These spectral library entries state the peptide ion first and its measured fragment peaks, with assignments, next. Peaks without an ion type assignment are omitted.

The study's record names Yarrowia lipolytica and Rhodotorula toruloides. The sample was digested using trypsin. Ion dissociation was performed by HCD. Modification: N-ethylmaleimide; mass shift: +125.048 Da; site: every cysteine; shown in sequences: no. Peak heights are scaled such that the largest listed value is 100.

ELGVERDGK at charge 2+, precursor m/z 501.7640
  129.102: 15 y1-H2O
  147.113: 5 y1
  204.134: 28 y2
  215.139: 36 a2
  225.122: 9 b2-H2O
  319.160: 5 y3
  380.701: 18 y7++
  437.242: 15 y8++
  492.759: 100 p-H2O++
  604.306: 15 y5
  684.370: 7 b6
  760.395: 50 y7
  781.384: 19 b7-H2O
  799.395: 16 b7
  856.411: 6 b8
Reliability: near certain

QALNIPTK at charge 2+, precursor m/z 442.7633
  129.102: 7 y1-H2O
  130.086: 6 y1-NH3
  147.112: 15 y1
  171.112: 3 internal-PT-CO
  172.108: 6 a2
  182.092: 7 b2-H2O
  183.076: 4 b2-NH3
  199.107: 4 internal-PT
  200.103: 5 b2
  200.139: 3 internal-LN-CO
  228.134: 12 internal-LN
  248.160: 11 y2
  296.160: 7 b3-NH3
  327.203: 5 y3-H2O
  345.213: 75 y3
  409.220: 15 b4-H2O
  410.203: 11 b4-NH3
  433.758: 100 p-H2O++
  434.254: 5 p-NH3++
  458.297: 21 y4
  522.303: 22 b5-H2O
  523.287: 7 b5-NH3
  572.340: 20 y5
  685.424: 21 y6
  720.404: 4 b7-H2O
  756.461: 7 y7
Reliability: near certain

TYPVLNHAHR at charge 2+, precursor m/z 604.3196
  110.070: 4 immonium H
  136.075: 7 immonium Y
  169.132: 7 internal-PV-CO
  175.118: 7 y1
  197.127: 6 internal-PV
  200.139: 8 internal-LN-CO
  228.133: 3 internal-LN
  237.122: 31 a2
  265.117: 7 b2
  374.203: 4 y6++
  383.215: 4 y3
  423.738: 5 y7++
  463.750: 4 y8-NH3++
  472.264: 100 y8++
  520.272: 4 y4
  553.799: 5 y9++
  634.315: 7 y5
  747.401: 14 y6
  846.469: 6 y7
  943.520: 42 y8
Reliability: near certain

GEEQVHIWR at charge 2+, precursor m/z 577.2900
  159.075: 19 a2
  175.118: 22 y1
  187.070: 29 b2
  240.095: 8 internal-EQ-H2O
  258.107: 14 internal-EQ
  306.174: 7 y4++
  316.114: 10 b3
  361.197: 37 y2
  411.225: 11 y6-NH3++
  419.738: 7 y6++
  444.173: 13 b4
  474.281: 36 y3
  475.254: 24 y7-H2O++
  484.257: 32 y7++
  515.241: 8 a5
  543.241: 11 b5
  548.783: 11 y8++
  568.283: 15 p-H2O++
  568.776: 12 p-NH3++
  611.340: 100 y4
  680.298: 22 b6
  710.408: 50 y5
  793.387: 20 b7
  838.466: 25 y6
  967.506: 22 y7
  979.464: 8 b8
Reliability: near certain

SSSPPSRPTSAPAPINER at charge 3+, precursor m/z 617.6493
  141.101: 3 internal-AP-CO
  147.075: 5 a2
  157.059: 5 b2-H2O
  157.096: 7 internal-SP-CO
  167.080: 2 internal-SP-H2O
  169.096: 5 internal-AP
  175.071: 4 b2
  175.118: 4 y1
  185.091: 4 internal-SP
  244.091: 9 b3-H2O
  314.673: 16 y5++
  398.718: 18 y7++
  418.203: 3 y3
  434.234: 2 y8++
  519.252: 2 b11-H2O++
  530.617: 75 y15+++
  559.627: 3 y16+++
  611.647: 2 p-H2O+++
  628.340: 33 y5
  698.369: 7 y13++
  699.374: 7 y6
  746.895: 100 y14++
  786.911: 4 y15-NH3++
  795.421: 76 y15++
  838.937: 27 y16++
  1027.512: 5 a11
  1055.508: 12 b11
  1152.592: 3 y11
  1223.593: 3 b13
Reliability: near certain